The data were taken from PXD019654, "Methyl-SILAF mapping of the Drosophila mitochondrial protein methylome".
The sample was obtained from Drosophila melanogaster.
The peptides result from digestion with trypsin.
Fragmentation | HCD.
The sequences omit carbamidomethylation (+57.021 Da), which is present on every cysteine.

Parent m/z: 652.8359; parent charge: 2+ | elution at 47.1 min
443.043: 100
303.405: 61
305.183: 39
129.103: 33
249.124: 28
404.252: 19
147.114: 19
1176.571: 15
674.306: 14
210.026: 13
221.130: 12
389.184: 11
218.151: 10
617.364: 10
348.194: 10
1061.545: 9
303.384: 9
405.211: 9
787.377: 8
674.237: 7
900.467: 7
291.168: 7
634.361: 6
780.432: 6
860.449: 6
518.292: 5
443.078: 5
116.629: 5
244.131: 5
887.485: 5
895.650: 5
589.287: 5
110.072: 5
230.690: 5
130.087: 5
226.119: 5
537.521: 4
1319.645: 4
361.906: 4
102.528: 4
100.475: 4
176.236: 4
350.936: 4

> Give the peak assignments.
y1 +K 147.114; y3 +GS 291.168; y4 +N 405.211; y5 +I 518.292; y6 +V 617.364; y7 +Y 780.432; y10 +GSH 1061.545; y11 +D 1176.571; b2 +KD 244.131; b7 787.377; b8 +I 900.467; y1-H2O 129.103; y1-NH3 130.087; b2-H2O 226.119; H immonium 110.072

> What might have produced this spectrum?
KDGSHYVINGSK - 0.99

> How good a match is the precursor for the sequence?
Compared with the calculated m/z (652.8333), the error amounts to +4.0 ppm.

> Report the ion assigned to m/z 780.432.
m/z 780.432 is due to y7, that is, the last 7 residues (YVINGSK), charge 1+.